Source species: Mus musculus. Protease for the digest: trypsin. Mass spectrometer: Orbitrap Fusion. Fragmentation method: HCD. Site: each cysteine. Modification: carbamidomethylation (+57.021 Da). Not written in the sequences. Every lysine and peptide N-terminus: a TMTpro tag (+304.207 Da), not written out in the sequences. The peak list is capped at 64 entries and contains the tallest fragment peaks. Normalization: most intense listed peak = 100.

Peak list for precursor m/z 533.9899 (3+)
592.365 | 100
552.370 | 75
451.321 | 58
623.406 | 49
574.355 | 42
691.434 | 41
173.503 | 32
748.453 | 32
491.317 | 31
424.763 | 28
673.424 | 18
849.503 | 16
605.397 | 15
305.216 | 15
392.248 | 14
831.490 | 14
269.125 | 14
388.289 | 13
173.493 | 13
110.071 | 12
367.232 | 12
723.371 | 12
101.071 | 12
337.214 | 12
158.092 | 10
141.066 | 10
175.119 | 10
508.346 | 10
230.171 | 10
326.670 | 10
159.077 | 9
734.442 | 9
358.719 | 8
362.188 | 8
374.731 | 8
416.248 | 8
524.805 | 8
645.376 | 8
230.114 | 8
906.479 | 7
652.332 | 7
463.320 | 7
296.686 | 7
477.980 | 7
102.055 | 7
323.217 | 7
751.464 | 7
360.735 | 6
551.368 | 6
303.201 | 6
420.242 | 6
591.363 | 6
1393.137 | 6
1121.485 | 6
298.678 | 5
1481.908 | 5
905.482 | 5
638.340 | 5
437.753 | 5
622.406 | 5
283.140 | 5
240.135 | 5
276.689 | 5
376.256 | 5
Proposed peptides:
1. SVTVGTQATK: near certain, 99%
Theoretical neutral mass: 1598.9489 Da; Precursor error: -0.6 ppm; Intensity explained: 63%; Backbone bonds with an ion: 9 of 9; Specificity: one end was not made by the enzyme; Residues whose order the peaks leave open: none
Assignments: b3 at 592.365, y2 at 552.370, y1 at 451.321, y3 at 623.406, b3-18 at 574.355, b4 at 691.434, b5 at 748.453, b2 at 491.317, b4-18 at 673.424, b6 at 849.503, y3-18 at 605.397, intact tag at 305.216, b1 at 392.248, b6-18 at 831.490, y4-18^2+ at 367.232, imm(Q) at 101.071, GT-18 internal at 141.066, GT internal at 159.077, y4-17 at 734.442, TQ internal at 230.114, a2 at 463.320, y4 at 751.464, y3-18^2+ at 303.201, y2^2+ at 276.689